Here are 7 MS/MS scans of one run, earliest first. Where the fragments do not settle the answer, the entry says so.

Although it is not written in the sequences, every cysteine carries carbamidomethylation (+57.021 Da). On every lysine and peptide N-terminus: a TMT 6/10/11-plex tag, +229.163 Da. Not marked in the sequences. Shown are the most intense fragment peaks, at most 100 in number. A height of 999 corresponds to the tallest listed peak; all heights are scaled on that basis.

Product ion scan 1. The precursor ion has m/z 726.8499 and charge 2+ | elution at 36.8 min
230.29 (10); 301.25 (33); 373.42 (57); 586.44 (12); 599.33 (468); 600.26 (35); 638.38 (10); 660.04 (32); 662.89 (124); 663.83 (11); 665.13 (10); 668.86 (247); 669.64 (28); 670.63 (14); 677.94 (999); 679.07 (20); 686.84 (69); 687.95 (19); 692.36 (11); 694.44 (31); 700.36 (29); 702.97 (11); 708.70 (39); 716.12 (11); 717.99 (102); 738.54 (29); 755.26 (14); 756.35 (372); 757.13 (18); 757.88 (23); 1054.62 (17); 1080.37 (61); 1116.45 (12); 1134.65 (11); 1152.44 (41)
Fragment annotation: 373.42 [y3 +PTR]; 599.33 [y5 +PE]; 700.36 [y6 +T]; 1152.44 [y10]; 301.25 [b1 +A]; 1080.37 [b8]; 756.35 [b6-H3PO4]; 677.94 [parent-H3PO4++]; 717.99 [parent-H2O++]; 600.26 [y5 iso1]
Match: APSTS(ph)TPEPTR
Reliability: 70%
Competing matches: APSTST(ph)PEPTR (15%)

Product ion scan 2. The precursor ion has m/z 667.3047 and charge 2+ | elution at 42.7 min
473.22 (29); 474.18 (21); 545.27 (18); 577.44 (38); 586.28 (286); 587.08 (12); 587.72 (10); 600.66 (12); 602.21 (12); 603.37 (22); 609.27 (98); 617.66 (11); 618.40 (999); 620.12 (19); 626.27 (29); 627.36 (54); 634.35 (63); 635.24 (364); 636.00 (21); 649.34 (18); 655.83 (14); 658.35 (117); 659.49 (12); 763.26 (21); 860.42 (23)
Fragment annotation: 763.26 [y7]; 860.42 [b6]; 473.22 [b3-H3PO4]; 620.12 [b4-H3PO4]; 618.40 [parent-H3PO4++]; 658.35 [parent-H2O++]
Match: SSS(ph)M(ox)AAGLER
Reliability: 35%
Competing matches: S(ph)SSM(ox)AAGLER (30%); SS(ph)SM(ox)AAGLER (25%)

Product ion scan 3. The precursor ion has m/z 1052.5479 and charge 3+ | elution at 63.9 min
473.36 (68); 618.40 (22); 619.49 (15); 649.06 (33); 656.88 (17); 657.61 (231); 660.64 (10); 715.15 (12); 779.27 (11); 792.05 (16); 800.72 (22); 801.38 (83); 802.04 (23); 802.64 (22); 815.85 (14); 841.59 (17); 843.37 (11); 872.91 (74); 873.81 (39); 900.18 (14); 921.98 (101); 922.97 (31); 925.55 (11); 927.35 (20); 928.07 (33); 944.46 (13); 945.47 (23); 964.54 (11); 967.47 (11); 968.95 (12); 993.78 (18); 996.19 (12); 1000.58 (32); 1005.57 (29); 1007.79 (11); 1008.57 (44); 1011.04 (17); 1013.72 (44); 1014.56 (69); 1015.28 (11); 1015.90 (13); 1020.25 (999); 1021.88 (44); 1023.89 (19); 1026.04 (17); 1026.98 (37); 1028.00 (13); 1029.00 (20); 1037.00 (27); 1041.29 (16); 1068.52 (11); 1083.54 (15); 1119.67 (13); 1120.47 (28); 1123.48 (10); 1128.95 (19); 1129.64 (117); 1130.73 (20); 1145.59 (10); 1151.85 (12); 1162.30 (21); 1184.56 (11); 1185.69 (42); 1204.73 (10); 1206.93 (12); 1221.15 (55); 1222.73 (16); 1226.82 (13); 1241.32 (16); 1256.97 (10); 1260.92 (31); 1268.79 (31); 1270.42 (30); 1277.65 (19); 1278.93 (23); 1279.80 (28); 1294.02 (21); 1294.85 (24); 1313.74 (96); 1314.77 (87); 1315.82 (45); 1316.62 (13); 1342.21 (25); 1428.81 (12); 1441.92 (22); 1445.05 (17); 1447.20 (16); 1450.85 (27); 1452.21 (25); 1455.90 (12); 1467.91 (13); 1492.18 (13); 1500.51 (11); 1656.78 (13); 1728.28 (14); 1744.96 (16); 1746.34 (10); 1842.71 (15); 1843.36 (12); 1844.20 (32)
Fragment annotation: 473.36 [y2 +PK]; 1313.74 [y8]; 657.61 [y8++]; 1037.00 [y13++]; 618.40 [b4]; 921.98 [b13++]; 801.38 [b6-H3PO4]; 872.91 [b13-H3PO4++]; 1268.79 [b18-H2O++]; 1020.25 [parent-H3PO4+++]; 1314.77 [y8 iso1]
Match: ATTDNS(ph)PSSKAEDGPAKEEPK
Reliability: 85%
Competing matches: ATTDNSPS(ph)SKAEDGPAKEEPK (10%)

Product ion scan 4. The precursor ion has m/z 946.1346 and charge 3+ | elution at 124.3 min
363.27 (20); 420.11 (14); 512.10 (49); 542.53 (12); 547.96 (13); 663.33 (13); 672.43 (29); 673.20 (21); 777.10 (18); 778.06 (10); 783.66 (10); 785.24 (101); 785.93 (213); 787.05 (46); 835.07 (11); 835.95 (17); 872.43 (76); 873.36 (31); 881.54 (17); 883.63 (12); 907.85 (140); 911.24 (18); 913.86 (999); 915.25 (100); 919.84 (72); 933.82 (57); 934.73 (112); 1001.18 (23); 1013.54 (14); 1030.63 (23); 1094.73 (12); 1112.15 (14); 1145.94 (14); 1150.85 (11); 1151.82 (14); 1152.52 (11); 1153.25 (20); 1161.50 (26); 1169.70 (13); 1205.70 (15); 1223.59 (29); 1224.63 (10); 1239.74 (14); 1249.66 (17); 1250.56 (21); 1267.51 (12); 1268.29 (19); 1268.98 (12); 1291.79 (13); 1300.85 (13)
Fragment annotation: 363.27 [y6++]; 512.10 [y9++ +PSL]; 672.43 [y12++ +YSA]; 933.82 [y17++]; 1250.56 [b9-NH3]; 785.24 [y14++ or b5-H2O]; 907.85 [b14++ or b15-H3PO4++]; 913.86 [parent-H3PO4+++]
Match: TSPCQS(ph)PTVPEYSAPSLPIRPSR
Reliability: 65%
Competing matches: TS(ph)PCQSPTVPEYSAPSLPIRPSR (20%)

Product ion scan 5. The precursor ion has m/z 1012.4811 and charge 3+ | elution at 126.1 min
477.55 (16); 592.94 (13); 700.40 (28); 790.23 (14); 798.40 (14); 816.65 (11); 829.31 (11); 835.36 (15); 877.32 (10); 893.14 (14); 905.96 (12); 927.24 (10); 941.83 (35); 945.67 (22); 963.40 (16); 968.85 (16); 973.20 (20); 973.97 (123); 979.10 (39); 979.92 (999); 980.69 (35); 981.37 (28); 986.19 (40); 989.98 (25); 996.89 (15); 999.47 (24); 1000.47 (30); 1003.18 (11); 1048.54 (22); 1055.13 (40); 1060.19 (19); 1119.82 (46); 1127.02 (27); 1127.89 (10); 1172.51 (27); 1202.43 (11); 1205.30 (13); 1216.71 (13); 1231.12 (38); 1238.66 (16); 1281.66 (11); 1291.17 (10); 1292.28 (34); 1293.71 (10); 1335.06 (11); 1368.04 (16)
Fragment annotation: 1048.54 [b7]; 941.83 [b14++]; 1055.13 [b16++ +PE]; 1119.82 [b17++ +E]; 700.40 [y5-H3PO4]; 945.67 [y15-H3PO4++]; 1172.51 [y19-H3PO4++]; 1231.12 [b20-H3PO4++]; 979.92 [parent-H3PO4+++]
Match: YNSPELDEEGYSIRPEEPGS(ph)TK
Reliability: 80%
Competing matches: YNSPELDEEGYSIRPEEPGST(ph)K (10%)

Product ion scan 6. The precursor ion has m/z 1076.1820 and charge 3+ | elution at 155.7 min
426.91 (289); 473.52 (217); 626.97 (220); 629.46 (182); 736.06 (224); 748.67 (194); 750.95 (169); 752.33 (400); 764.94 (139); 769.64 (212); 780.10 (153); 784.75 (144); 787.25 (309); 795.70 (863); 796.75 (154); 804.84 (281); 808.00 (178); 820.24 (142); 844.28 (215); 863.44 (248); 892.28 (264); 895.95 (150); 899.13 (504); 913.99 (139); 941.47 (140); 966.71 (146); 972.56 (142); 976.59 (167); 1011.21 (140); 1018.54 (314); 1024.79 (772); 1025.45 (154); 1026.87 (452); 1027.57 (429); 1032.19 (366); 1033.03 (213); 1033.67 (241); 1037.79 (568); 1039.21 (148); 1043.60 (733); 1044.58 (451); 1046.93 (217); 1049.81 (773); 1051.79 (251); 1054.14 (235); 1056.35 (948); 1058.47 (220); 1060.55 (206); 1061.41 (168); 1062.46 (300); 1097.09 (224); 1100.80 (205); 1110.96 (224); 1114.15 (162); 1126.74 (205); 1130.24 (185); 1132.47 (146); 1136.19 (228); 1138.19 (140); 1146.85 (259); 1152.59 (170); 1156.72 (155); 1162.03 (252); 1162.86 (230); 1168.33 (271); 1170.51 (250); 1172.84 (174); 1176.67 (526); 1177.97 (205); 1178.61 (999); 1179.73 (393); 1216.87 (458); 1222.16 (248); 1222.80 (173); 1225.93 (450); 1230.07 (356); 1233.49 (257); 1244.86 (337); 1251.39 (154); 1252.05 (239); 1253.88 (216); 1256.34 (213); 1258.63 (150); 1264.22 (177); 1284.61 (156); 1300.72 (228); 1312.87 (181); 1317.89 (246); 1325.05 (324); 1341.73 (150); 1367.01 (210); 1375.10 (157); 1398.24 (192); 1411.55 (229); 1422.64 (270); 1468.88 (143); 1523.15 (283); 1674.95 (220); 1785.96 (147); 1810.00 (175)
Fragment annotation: 473.52 [y5]; 795.70 [y9]; 784.75 [y17++]; 1025.45 [y22++]; 1325.05 [y27++]; 1049.81 [b7]; 1178.61 [b8 +E]; 1216.87 [b21++]; 1172.84 [y13-NH3]; 1785.96 [b15-H3PO4]; 1252.05 [b23-H3PO4++]; 1043.60 [parent-H3PO4+++]; 796.75 [y9 iso1]; 1179.73 [b8 iso1]
Match: EGYPLPYEPPATDGS(ph)PGPTPVPAPGPGSGR
Reliability: 50%
Competing matches: EGYPLPYEPPATDGSPGPT(ph)PVPAPGPGSGR (30%); EGYPLPYEPPAT(ph)DGSPGPTPVPAPGPGSGR (10%)

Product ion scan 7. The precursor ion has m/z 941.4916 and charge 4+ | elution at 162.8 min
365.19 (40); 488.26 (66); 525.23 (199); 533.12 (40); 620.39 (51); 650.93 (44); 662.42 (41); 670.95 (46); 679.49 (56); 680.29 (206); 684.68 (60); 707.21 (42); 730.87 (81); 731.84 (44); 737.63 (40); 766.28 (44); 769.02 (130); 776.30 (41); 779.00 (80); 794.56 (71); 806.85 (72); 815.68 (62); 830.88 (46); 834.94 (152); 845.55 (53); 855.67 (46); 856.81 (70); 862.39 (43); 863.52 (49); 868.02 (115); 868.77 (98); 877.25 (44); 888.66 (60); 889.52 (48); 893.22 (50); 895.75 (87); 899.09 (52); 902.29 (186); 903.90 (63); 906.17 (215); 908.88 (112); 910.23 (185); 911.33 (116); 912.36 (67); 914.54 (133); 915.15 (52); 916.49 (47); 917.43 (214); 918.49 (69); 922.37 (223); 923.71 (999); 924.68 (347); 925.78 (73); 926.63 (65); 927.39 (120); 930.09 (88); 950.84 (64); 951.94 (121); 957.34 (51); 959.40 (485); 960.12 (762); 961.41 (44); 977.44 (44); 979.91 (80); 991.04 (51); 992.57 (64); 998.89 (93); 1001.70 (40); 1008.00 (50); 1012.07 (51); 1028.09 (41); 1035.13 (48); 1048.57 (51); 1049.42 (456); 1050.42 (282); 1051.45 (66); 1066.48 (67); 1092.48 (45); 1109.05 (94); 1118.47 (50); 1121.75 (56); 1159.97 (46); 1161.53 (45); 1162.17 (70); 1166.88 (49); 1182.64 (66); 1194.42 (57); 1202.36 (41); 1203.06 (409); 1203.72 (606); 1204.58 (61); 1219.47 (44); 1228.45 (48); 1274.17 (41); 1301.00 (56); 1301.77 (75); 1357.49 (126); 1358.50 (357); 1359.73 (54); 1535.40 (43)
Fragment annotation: 533.12 [y4]; 707.21 [y6 +SS]; 1049.42 [y10]; 525.23 [y10++]; 1358.50 [y13 +PVL]; 923.71 [y18++]; 1203.06 [b21++]; 877.25 [y8-H2O]; 914.54 [y18-H2O++]; 998.89 [b17-H2O++]; 910.23 [b16-H3PO4++ or b15++]; 959.40 [b16++ or b17-H3PO4++]; 1357.49 [b24++ or b25-H3PO4++]; 1050.42 [y10 iso1]
Match: VRVSTETSSPLS(ph)PPAVPPPPVPVLPGTSSSQTER
Reliability: 40%
Competing matches: VRVSTETSS(ph)PLSPPAVPPPPVPVLPGTSSSQTER (35%); VRVSTETS(ph)SPLSPPAVPPPPVPVLPGTSSSQTER (5%)

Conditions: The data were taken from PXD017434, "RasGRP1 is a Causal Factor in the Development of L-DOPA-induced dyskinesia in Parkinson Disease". Sample origin: Mus musculus. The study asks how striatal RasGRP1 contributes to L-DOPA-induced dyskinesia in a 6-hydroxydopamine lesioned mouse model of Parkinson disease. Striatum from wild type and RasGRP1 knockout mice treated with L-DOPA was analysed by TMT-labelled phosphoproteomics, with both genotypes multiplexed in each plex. Protease: trypsin. Tandem mass spectra were obtained on Orbitrap Fusion by means of CID fragmentation. Low-resolution MS/MS; allow 0.5 m/z on fragment masses.